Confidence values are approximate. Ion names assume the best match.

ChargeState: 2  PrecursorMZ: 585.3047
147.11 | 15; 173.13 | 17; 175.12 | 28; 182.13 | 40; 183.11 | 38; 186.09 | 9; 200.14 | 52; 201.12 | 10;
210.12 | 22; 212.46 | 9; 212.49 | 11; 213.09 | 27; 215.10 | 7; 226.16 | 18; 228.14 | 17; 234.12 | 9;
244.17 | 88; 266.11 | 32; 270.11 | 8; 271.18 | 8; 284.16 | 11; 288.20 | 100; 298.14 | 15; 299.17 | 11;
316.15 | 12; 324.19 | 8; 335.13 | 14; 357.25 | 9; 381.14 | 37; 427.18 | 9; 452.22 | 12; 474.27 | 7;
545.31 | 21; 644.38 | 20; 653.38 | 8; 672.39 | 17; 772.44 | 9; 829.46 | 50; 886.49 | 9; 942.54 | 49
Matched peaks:
147.11 → y1
244.17 → y2
357.25 → y3
672.39 → y6
886.49 → y8
226.16 → y2-18
266.11 → b3-18
381.14 → b4-18
270.11 → int(GPD)
298.14 → int(DVT-18)
316.15 → int(DVT)
427.18 → int(PDVD)
Rank 1: EGPDVDVTLPK
ID confidence: firm, 99%
Modified residues: none
Formula: C51H84N12O19
Theoretical neutral mass: 1168.5976 Da
Error: -2.3 ppm
Share of listed intensity explained: 30%
Backbone bonds with an ion: 5 of 10
Protein's organism: Homo sapiens
Order not shown by the fragments: E1-P3, D4-V5, D6-T8

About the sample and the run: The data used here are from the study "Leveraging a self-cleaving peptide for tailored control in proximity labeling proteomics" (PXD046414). Organism of origin: Homo sapiens. Sample details: material: cells; extract: streptavidin pull-down of biotinylated proteins. The proteins had been digested by trypsin. The peptides were measured on Q Exactive HF. Charge deconvolution was applied to those fragments whose charge was readable.